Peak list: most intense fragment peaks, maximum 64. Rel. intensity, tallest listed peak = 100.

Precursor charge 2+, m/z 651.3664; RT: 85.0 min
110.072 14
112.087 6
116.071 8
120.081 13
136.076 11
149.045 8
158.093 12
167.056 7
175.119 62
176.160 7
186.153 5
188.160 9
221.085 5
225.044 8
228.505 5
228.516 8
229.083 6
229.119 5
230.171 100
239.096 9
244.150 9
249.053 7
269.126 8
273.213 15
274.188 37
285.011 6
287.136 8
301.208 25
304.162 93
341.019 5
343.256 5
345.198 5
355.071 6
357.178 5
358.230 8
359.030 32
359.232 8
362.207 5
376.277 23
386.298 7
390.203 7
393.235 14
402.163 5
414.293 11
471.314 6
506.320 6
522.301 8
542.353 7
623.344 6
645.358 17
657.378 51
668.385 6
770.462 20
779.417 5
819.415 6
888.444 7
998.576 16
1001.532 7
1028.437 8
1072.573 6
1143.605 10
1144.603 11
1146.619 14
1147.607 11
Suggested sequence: (tmt)-AIGADLIDER
Match confidence: 0.99
Mods: a TMT 6/10/11-plex tag on the N-terminus; Formula: C53[13C]4H97N14[15N]O19; Mass error: -0.6 ppm; Bonds covered: 8 of 9; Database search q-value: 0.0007; Species: Saccharomyces cerevisiae
Fragment assignments: 175.119 -> y1, 304.162 -> y2, 645.358 -> y5, 888.444 -> y8, 1001.532 -> y9, 301.208 -> b1, 414.293 -> b2, 471.314 -> b3, 542.353 -> b4, 657.378 -> b5, 770.462 -> b6, 998.576 -> b8, 158.093 -> y1-NH3, 287.136 -> y2-NH3, 402.163 -> y3-NH3, 273.213 -> a1, 386.298 -> a2, 229.119 -> int(DL), 357.178 -> int(IGAD), 112.087 -> immonium R-NH3, 230.171 -> tag ion

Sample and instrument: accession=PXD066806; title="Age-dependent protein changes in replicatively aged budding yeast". organism=Saccharomyces cerevisiae. Experimental condition: strain: BY4743 (diploid); material: isolated nuclei. Proteins were digested with trypsin. Spectrometer: Q Exactive.